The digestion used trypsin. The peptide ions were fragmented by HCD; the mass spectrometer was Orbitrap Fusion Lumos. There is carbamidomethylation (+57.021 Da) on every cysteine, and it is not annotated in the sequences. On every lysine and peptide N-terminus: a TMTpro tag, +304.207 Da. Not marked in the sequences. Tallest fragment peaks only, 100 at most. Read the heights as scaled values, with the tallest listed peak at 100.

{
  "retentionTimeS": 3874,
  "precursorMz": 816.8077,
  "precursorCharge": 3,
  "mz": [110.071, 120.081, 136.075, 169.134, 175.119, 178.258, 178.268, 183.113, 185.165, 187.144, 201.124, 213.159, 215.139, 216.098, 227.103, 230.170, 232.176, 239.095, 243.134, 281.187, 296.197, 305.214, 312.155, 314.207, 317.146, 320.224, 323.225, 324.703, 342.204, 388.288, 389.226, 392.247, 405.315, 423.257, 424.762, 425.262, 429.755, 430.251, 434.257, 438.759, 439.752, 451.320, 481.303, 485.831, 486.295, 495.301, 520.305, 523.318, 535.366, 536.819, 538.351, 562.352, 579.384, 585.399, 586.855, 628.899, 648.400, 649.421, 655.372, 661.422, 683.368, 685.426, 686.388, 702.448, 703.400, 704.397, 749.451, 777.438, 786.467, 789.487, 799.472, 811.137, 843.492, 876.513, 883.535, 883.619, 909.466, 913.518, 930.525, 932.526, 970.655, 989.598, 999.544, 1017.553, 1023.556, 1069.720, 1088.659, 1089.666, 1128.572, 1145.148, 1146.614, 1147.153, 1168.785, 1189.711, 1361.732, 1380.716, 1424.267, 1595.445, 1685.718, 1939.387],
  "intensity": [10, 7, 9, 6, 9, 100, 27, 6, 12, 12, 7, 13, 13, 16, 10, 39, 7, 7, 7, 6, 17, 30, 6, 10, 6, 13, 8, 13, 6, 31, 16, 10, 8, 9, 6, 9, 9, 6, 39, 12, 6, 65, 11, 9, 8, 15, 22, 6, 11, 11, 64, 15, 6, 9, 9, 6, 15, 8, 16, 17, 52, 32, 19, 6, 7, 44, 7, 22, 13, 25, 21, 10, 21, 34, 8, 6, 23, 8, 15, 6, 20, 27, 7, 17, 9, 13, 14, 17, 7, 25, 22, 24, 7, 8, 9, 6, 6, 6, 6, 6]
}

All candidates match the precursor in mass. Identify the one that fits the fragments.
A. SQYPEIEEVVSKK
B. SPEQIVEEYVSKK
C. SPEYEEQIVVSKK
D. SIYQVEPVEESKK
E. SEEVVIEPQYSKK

A (SQYPEIEEVVSKK).

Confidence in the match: very likely
What each peak is:
* 136.075 = Imm-Y
* 305.214 = cleaved tag
* 392.247 = b1
* 451.320 = y1
* 485.831 = y3^2
* 520.305 = b2
* 535.366 = y4^2
* 649.421 = y6^2
* 655.372 = a3
* 683.368 = b3
* 811.137 = prec-NH3^3
* 883.535 = y10^2
* 883.619 = y2
* 909.466 = b5
* 970.655 = y3
* 1069.720 = y4
* 1168.785 = y5